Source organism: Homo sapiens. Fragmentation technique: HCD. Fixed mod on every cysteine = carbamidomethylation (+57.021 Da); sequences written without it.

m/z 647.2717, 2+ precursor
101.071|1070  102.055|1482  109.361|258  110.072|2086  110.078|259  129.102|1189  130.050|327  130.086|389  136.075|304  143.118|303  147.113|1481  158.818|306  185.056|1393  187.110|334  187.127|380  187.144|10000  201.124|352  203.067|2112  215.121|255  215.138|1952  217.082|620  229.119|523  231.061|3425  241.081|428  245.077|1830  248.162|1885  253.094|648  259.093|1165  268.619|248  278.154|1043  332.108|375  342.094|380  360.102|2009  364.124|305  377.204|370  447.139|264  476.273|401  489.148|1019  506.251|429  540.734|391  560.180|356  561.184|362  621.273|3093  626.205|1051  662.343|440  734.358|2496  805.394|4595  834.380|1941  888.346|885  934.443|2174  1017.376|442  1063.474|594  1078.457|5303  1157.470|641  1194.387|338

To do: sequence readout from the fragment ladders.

The precursor ion at m/z 647.2717 carries charge 2+, so its neutral mass is 1292.529 Da.

y series, reading in from the C-terminus, initial value water plus a proton (19.018):
y1 147.113: +128.095 = K
y2 248.162: +101.049 = T
y3 377.204: +129.042 = E
y4 506.251: +129.047 = E
y5 621.273: +115.022 = D
y6 734.358: +113.085 = L/I
y7 805.394: +71.036 = A
y8 934.443: +129.049 = E
y9 1063.474: +129.031 = E
Delta (MH+ - last y): 230.06 = tentatively D + D

Take a proton (1.007) as the start and read the b series from the N-terminus:
b2 231.061: +230.054 = tentatively D + D
b3 360.102: +129.041 = E
b4 489.148: +129.046 = E
b5 560.180: +71.032 = A

That gives (230.054 Da)EEALDEETK; these steps do not settle the rest. Each L may be isoleucine.

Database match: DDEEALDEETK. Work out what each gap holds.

- DD: calculated 230.054, observed 230.054
Its calculated mass is 1292.526 Da, and the precursor gives 1292.529.

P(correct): 99%
Fragment matches:
mz,ion
102.055,E immonium
129.102,y1-H2O
130.086,y1-NH3
147.113,y1
203.067,a2
231.061,b2
248.162,y2
332.108,a3
342.094,b3-H2O
360.102,b3
377.204,y3
489.148,b4
506.251,y4
560.180,b5
621.273,y5
734.358,y6
805.394,y7
934.443,y8
1063.474,y9